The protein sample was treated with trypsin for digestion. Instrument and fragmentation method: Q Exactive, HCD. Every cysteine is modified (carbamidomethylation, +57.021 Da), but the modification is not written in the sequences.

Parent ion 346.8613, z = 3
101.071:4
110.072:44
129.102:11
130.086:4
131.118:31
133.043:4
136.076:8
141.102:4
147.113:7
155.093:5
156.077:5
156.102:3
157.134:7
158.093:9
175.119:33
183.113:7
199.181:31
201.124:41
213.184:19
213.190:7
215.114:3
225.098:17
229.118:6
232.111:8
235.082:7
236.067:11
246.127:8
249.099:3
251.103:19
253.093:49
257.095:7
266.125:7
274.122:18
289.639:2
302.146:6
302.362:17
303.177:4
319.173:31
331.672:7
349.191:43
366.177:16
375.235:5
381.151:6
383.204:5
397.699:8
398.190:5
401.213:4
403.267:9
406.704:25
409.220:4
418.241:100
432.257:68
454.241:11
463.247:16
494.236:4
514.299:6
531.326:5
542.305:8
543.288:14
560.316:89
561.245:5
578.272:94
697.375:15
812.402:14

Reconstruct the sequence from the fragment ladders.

The neutral mass of the precursor (m/z 346.8613, 3+) is 1037.562 Da.

Here is the y series, read from the C-terminus and starting from water plus a proton (19.018):
y1 175.119: +156.101 = R
y3 375.235: +200.116 = maybe L/I + S, or T + V; order not shown
y4 432.257: +57.022 = G
y5 560.316: +128.059 = Q
y6 697.375: +137.059 = H
y7 812.402: +115.027 = D
Between the last y ion and the whole peptide (MH+): 226.17 = tentatively L/I + L/I

So far the sequence reads <gap 226.17>DHQG<gap 200.116>R, with masses in place of the unread parts.

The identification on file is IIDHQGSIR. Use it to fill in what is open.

226.17 = II (calculated 226.168)
200.116 = SI (calculated 200.116)
The peptide's calculated mass is 1037.562 Da.

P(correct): 99%
Explained peaks:
101.071: immonium Q
110.072: immonium H
158.093: y1-NH3
175.119: y1
183.113: int SI-H2O
199.181: a2
201.124: int SI
225.098: int DH-CO
229.118: int ID
253.093: int DH
266.125: int HQ
349.191: y6(2+)
366.177: int IDH
375.235: y3
381.151: int DHQ
397.699: y7-H2O(2+)
398.190: y7-NH3(2+)
406.704: y7(2+)
432.257: y4
454.241: y8-H2O(2+)
463.247: y8(2+)
494.236: int IDHQ
542.305: y5-H2O
543.288: y5-NH3
560.316: y5
697.375: y6
812.402: y7